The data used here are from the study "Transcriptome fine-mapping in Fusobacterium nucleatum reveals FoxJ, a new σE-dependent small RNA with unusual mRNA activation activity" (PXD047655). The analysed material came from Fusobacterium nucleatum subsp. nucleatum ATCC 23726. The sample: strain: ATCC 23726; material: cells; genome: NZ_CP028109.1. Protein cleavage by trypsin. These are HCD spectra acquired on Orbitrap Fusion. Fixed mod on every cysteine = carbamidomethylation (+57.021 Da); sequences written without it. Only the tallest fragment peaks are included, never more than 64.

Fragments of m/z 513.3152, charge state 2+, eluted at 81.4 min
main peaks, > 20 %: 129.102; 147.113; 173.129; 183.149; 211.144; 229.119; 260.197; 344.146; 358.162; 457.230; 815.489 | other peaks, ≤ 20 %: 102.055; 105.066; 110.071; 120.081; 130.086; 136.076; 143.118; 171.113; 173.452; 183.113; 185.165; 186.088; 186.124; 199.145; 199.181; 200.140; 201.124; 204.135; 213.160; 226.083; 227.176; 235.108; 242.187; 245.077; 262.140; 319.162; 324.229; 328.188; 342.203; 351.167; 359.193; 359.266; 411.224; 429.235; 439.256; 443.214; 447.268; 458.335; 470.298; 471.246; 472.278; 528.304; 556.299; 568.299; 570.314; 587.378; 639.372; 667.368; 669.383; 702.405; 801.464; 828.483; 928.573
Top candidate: PILDEVVIK, 99%
Mods: none
Monoisotopic mass: 1024.6168 Da
Precursor mass error: -1.0 ppm
Share of listed intensity explained: 71%
Protein: Nickel ABC transporter, periplasmic nickel-binding protein (nikA, D5RAX1)
Residues: 223-231
Precursor neutral mass: 1024.616 Da
Stretches of unproven order: none
What each peak is: 147.113 [y1], 260.197 [y2], 359.266 [y3], 458.335 [y4], 587.378 [y5], 702.405 [y6], 815.489 [y7], 928.573 [y8], 211.144 [b2], 324.229 [b3], 439.256 [b4], 568.299 [b5], 667.368 [b6], 129.102 [y1-18], 130.086 [y1-17], 242.187 [y2-18], 183.149 [a2], 639.372 [a6], 185.165 [internal-VI-28], 199.145 [internal-VV], 199.181 [internal-IL-28], 201.124 [internal-LD-28], 213.160 [internal-VI], 227.176 [internal-IL], 229.119 [internal-LD], 245.077 [internal-DE], 328.188 [internal-EVV], 342.203 [internal-ILD], 344.146 [internal-DEV], 358.162 [internal-LDE], 443.214 [internal-DEVV], 457.230 [internal-LDEV], 471.246 [internal-ILDE], 102.055 [E immonium]